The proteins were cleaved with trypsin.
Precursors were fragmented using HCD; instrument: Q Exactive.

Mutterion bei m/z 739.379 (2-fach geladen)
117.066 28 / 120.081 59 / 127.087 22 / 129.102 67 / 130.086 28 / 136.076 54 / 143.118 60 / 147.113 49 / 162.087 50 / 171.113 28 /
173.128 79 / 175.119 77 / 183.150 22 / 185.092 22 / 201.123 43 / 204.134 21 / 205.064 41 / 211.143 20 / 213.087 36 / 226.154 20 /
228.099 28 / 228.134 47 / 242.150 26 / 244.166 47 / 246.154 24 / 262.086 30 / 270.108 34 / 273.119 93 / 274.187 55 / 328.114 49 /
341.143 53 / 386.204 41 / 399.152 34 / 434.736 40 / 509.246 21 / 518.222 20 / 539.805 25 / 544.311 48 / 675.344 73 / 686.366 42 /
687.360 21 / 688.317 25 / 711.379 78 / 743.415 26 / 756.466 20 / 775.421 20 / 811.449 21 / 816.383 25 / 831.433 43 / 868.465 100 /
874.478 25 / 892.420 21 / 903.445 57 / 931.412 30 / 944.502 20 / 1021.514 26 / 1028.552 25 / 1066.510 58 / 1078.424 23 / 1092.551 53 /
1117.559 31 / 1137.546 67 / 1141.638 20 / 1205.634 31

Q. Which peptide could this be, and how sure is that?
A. {"GIGLAYC(cam)QQLQAR": "fairly high, 90%"}

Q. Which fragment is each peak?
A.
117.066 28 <unassigned> / 120.081 59 <unassigned> / 127.087 22 <unassigned> / 129.102 67 <unassigned> / 130.086 28 <unassigned> / 136.076 54 <imm Y> / 143.118 60 <a2> / 147.113 49 <unassigned> / 162.087 50 <unassigned> / 171.113 28 <b2> /
173.128 79 <unassigned> / 175.119 77 <y1> / 183.150 22 <unassigned> / 185.092 22 <unassigned> / 201.123 43 <unassigned> / 204.134 21 <unassigned> / 205.064 41 <unassigned> / 211.143 20 <unassigned> / 213.087 36 <unassigned> / 226.154 20 <unassigned> /
228.099 28 <unassigned> / 228.134 47 <b3> / 242.150 26 <unassigned> / 244.166 47 <unassigned> / 246.154 24 <y2> / 262.086 30 <unassigned> / 270.108 34 <unassigned> / 273.119 93 <unassigned> / 274.187 55 <unassigned> / 328.114 49 <unassigned> /
341.143 53 <unassigned> / 386.204 41 <unassigned> / 399.152 34 <unassigned> / 434.736 40 <unassigned> / 509.246 21 <unassigned> / 518.222 20 <unassigned> / 539.805 25 <unassigned> / 544.311 48 <unassigned> / 675.344 73 <unassigned> / 686.366 42 <unassigned> /
687.360 21 <unassigned> / 688.317 25 <unassigned> / 711.379 78 <unassigned> / 743.415 26 <y6> / 756.466 20 <unassigned> / 775.421 20 <unassigned> / 811.449 21 <unassigned> / 816.383 25 <unassigned> / 831.433 43 <unassigned> / 868.465 100 <unassigned> /
874.478 25 <unassigned> / 892.420 21 <unassigned> / 903.445 57 <y7> / 931.412 30 <unassigned> / 944.502 20 <unassigned> / 1021.514 26 <unassigned> / 1028.552 25 <unassigned> / 1066.510 58 <y8> / 1078.424 23 <unassigned> / 1092.551 53 <unassigned> /
1117.559 31 <unassigned> / 1137.546 67 <y9> / 1141.638 20 <unassigned> / 1205.634 31 <unassigned>

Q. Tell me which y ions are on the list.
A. y1, y2, y6, y7, y8 and y9.

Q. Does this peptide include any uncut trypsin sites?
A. The peptide contains none.

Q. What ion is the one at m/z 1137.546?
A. The peak at m/z 1137.546 is y9: the last 9 residues (AYCQQLQAR), charge 1+.